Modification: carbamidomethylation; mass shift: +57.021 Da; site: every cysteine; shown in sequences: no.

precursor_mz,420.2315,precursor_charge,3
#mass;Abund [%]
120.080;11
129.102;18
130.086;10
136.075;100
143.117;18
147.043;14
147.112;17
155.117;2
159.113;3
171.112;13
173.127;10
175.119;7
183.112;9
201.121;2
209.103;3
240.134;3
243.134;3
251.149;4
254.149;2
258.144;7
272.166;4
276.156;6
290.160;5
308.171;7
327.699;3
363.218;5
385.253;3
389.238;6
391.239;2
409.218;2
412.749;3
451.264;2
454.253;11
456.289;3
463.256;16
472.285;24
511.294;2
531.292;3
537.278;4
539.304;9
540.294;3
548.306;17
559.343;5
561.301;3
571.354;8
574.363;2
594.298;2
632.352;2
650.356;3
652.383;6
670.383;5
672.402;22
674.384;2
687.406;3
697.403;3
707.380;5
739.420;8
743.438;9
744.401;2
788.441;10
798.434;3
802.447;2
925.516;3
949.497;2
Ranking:
- YGIHTQGILEK, 99%
Monoisotopic mass: 1257.6717 Da
Precursor mass error: +0.7 ppm
Matched intensity: 58%
Cleavages seen: 8 of 10
Source protein: Piwi-like protein ergo-1 (ergo-1, O61931)
Taxon: Caenorhabditis elegans
Precursor neutral mass: 1257.673 Da
Residues whose order the peaks leave open: G2-I3, G7-I8
Matched peaks: 129.102 y1-H2O, 130.086 y1-NH3, 136.075 immonium Y, 143.117 GI-CO internal, 147.112 y1, 171.112 GI internal, 243.134 LE internal, 251.149 IH internal, 258.144 y2-H2O, 276.156 y2, 308.171 GIH internal, 389.238 y3, 409.218 GIHT internal, 454.253 y8-H2O²⁺, 463.256 y8²⁺, 511.294 y9-NH3²⁺, 539.304 y10-H2O²⁺, 548.306 y10²⁺, 559.343 y5, 670.383 y6-NH3, 687.406 y6, 788.441 y7, 925.516 y8

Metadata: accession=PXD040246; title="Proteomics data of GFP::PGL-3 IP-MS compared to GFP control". The material is from Caenorhabditis elegans. Proteins were digested with trypsin. Precursors were fragmented using HCD; instrument: Orbitrap Exploris 480.